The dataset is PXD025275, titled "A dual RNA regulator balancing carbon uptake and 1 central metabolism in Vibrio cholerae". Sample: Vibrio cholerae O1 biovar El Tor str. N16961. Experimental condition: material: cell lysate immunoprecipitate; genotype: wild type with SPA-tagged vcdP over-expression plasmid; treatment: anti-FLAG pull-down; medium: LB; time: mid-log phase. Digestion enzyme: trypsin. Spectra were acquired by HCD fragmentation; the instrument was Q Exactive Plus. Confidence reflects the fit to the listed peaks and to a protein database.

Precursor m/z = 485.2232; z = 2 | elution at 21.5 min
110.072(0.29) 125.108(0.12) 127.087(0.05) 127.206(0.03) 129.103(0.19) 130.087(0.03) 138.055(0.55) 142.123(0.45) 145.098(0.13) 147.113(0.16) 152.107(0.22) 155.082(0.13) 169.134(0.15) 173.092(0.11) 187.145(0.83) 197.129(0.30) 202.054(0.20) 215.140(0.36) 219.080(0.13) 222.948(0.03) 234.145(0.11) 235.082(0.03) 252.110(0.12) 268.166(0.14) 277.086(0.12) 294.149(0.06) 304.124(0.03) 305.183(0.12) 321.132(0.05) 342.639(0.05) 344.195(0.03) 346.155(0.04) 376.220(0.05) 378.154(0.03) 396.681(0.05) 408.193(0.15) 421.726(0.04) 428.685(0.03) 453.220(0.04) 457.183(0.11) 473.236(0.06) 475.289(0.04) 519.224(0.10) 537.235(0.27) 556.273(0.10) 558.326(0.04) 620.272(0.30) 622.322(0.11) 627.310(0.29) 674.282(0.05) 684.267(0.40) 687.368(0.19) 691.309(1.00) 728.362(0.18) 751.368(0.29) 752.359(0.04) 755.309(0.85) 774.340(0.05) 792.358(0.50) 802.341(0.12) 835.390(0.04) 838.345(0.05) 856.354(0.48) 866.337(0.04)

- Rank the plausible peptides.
  LTAM[+15.9949]ENM[+15.9949]K
Estimated probability: 0.99
Next best: nothing close

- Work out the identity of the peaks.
  m/z 147.113: y1
m/z 294.149: y2
m/z 408.193: y3
m/z 537.235: y4
m/z 684.267: y5
m/z 342.639: y5²⁺
m/z 755.309: y6
m/z 378.154: y6²⁺
m/z 856.354: y7
m/z 428.685: y7²⁺
m/z 215.140: b2
m/z 129.103: y1-H2O
m/z 130.087: y1-NH3
m/z 344.195: y3-CH4SO
m/z 473.236: y4-CH4SO
m/z 519.224: y4-H2O
m/z 620.272: y5-CH4SO
m/z 691.309: y6-CH4SO
m/z 792.358: y7-CH4SO
m/z 838.345: y7-H2O
m/z 396.681: y7-CH4SO²⁺
m/z 197.129: b2-H2O
m/z 268.166: b3-H2O
m/z 187.145: a2

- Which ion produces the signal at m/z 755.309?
  The peak at m/z 755.309 comes from y6, that is, the last 6 residues (AMENMK), charge 1+.

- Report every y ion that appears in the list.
  y1, y2, y3, y4, y5, y6 and y7.